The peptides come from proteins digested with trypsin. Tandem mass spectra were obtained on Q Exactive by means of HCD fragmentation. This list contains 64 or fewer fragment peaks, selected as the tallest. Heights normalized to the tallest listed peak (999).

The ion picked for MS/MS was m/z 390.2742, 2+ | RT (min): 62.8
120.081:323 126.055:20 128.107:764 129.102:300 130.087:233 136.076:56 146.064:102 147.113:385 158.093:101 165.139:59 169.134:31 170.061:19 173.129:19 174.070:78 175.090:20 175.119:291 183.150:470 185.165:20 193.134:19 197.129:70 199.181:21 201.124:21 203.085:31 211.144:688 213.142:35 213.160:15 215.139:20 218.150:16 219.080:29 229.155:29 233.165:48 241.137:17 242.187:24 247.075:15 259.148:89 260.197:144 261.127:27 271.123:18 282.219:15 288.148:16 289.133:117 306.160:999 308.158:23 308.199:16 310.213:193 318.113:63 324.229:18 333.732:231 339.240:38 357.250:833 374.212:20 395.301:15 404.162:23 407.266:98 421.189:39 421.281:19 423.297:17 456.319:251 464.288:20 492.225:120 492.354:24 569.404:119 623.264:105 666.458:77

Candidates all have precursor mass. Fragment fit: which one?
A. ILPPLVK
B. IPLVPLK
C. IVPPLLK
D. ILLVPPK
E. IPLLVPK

It's B: IPLVPLK.

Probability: 99%
Assignments: 129.10 = y1-18 | 130.09 = y1-17 | 147.11 = y1 | 169.13 = VP-28 internal | 183.15 = a2 | 185.17 = LV-28 internal | 193.13 = b2-18 | 197.13 = VP internal | 211.14 = b2 | 213.16 = LV internal | 242.19 = y2-18 | 260.20 = y2 | 310.21 = PLV internal | 324.23 = b3 | 333.73 = y6(2+) | 339.24 = y3-18 | 357.25 = y3 | 395.30 = a4 | 407.27 = PLVP internal | 423.30 = b4 | 456.32 = y4 | 569.40 = y5 | 666.46 = y6